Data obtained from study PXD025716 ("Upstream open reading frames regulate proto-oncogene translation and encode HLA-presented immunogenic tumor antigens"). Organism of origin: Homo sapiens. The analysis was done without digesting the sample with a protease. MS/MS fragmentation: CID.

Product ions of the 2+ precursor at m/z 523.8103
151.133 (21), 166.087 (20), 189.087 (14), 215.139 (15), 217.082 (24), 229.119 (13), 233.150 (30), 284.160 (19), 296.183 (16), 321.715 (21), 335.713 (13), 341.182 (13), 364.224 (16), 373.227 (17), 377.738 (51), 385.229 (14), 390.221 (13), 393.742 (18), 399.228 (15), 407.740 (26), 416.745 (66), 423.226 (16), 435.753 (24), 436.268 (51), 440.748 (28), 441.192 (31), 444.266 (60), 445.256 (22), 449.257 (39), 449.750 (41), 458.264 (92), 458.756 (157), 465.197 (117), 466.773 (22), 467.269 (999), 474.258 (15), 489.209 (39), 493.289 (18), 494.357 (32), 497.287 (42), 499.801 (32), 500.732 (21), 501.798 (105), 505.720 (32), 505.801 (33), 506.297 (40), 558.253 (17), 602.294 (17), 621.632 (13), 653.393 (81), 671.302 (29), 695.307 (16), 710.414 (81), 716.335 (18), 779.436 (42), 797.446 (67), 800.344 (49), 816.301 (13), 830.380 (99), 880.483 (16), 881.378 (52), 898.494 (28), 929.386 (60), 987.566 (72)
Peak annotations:
233.150,y2
335.713,b5^2
364.224,b6^2
407.740,b7^2
458.264,b8^2
215.139,y2-18
296.183,b2-17
653.393,b5-17
710.414,b6-17
797.446,b7-17
399.228,b7-17^2
898.494,b8-17
449.257,b8-18^2
449.750,b8-17^2
Best candidate: RRILMGSTL
Match confidence: confident
Modifications: none; Formula: C44H83N15O12S; Calculated mass: 1045.6066 Da; Precursor mass error: -0.6 ppm; Explained intensity: 17%; Bond coverage: 4 of 8; Precursor neutral mass: 1045.606 Da; Order taken from the database: R1-M5